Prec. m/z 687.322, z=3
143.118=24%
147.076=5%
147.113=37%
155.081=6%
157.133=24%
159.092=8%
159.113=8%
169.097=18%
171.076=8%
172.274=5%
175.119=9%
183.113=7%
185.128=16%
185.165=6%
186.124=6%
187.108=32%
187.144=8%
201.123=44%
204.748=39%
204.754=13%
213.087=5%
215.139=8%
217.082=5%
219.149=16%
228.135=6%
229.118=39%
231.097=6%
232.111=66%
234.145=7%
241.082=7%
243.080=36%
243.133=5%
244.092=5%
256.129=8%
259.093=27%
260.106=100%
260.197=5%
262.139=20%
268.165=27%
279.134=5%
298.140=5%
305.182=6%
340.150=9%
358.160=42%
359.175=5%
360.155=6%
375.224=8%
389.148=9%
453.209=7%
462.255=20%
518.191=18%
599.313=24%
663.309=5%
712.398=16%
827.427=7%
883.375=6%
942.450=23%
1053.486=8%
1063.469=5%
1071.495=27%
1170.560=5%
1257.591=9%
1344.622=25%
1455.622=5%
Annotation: y1+ = 147.113, y2+ = 262.139, y3+ = 375.224, y4+ = 462.255, y5+ = 599.313, y6+ = 712.398, y7+ = 827.427, y8+ = 942.450, y9+ = 1071.495, y10+ = 1170.560, y11+ = 1257.591, y12+ = 1344.622, b2+ = 260.106, b3+ = 359.175, y9-H2O+ = 1053.486, a2+ = 232.111, internal-VEE-H2O = 340.150, internal-VEE = 358.160, internal-C[Carbamidomethyl]VE = 389.148, internal-DIHS = 453.209, internal-C[Carbamidomethyl]VEE = 518.191
Candidate peptides:
  VC[Carbamidomethyl]VEEVSSVEDDIHSIDK: almost certain, 99%
Modifications: carbamidomethylation on C2; Elemental formula: C85H138N22O35S; Calculated mass: 2058.9416 Da; Matched intensity: 47%; Bond coverage: 14 of 17; Measured neutral mass: 2058.944 Da

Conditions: Protease for the digest: trypsin. MS used: Q Exactive.